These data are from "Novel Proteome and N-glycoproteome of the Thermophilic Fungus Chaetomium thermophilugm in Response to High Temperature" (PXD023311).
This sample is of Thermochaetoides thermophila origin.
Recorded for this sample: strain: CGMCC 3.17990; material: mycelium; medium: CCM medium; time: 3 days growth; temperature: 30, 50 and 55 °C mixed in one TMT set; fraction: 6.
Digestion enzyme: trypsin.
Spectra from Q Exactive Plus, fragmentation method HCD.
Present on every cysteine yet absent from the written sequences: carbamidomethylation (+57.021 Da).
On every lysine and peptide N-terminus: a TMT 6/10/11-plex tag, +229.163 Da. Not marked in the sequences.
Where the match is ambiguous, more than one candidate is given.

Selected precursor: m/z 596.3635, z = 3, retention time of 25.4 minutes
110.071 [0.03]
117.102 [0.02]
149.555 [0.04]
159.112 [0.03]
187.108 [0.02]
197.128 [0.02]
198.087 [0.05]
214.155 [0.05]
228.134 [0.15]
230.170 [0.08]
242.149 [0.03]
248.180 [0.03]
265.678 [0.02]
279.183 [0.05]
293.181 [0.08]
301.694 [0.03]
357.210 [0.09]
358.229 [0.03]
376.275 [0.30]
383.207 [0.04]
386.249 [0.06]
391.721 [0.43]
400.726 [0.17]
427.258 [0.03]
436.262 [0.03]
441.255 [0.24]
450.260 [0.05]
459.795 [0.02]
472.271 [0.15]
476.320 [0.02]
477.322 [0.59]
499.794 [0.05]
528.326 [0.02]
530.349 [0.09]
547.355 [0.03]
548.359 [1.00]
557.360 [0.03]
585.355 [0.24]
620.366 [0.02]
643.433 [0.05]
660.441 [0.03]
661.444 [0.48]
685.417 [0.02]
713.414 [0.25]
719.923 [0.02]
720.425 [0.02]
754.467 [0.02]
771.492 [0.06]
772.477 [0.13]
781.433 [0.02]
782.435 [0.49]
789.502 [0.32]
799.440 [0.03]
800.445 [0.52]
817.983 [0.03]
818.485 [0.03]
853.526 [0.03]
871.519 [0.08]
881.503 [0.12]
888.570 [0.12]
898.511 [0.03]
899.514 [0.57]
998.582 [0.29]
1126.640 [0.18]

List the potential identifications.
QNLQSVVQIATK
P(correct): 99%

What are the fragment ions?
* 159.11 = internal SV-CO
* 187.11 = internal SV
* 214.16 = internal LQ-CO
* 228.13 = internal NL
* 230.17 = whole tag
* 242.15 = internal LQ
* 265.68 = y3-H2O++
* 358.23 = b1
* 376.28 = y1
* 386.25 = y5-H2O++
* 472.27 = b2
* 477.32 = y2
* 530.35 = y3-H2O
* 548.36 = y3
* 557.36 = a3
* 585.36 = b3
* 643.43 = y4-H2O
* 661.44 = y4
* 685.42 = a4
* 713.41 = b4
* 771.49 = y5-H2O
* 772.48 = y5-NH3
* 782.44 = b5-H2O
* 789.50 = y5
* 800.45 = b5
* 871.52 = a6
* 881.50 = b6-H2O
* 888.57 = y6
* 899.51 = b6
* 998.58 = b7
* 1126.64 = b8

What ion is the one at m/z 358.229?
At m/z 358.229 the ion is b1, which denotes the first residue (Q), charge 1+.

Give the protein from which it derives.
Clathrin heavy chain (CTHT_0072960, G0SHQ1, Chaetomium thermophilum), residues 684 to 695.

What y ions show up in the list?
y1, y2, y3, y4, y5 and y6.

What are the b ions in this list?
b1, b2, b3, b4, b5, b6, b7 and b8.